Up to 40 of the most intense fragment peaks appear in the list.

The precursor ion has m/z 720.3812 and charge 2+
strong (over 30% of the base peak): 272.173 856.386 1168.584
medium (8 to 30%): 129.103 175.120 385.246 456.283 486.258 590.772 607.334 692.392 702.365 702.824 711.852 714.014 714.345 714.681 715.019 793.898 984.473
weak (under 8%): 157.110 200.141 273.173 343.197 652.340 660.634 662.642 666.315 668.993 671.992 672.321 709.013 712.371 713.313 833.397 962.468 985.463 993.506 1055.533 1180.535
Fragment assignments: {"175.12": "y1+", "272.17": "y2+", "856.39": "y7+", "984.47": "y8+", "385.25": "b4+", "456.28": "b5+", "1168.58": "b11+", "157.11": "y1-H2O+", "200.14": "int. AK"}
Proposed peptide: SALLAKPEENDPR
Probability: 90%
Chemical formula: C61H102N18O22
Calculated mass: 1438.7416 Da
Precursor mass error: +4.3 ppm
Cleavages seen: 5 of 12
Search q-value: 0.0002
Species: Acididesulfobacillus acetoxydans
Order not fixed by the main ion series: S1-L4, P7-D11

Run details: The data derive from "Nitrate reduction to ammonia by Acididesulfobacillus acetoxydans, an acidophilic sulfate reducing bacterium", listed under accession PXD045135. Species: Acididesulfobacillus acetoxydans. Sample details: strain: DSM 29876; material: cells; medium: anoxic basal medium with glycerol and yeast extract; time: mid-exponential phase; treatment: nitrate as electron acceptor (20 mM nitrate). Proteolysis: trypsin. Which instrument and fragmentation? Orbitrap Exploris 480 and HCD.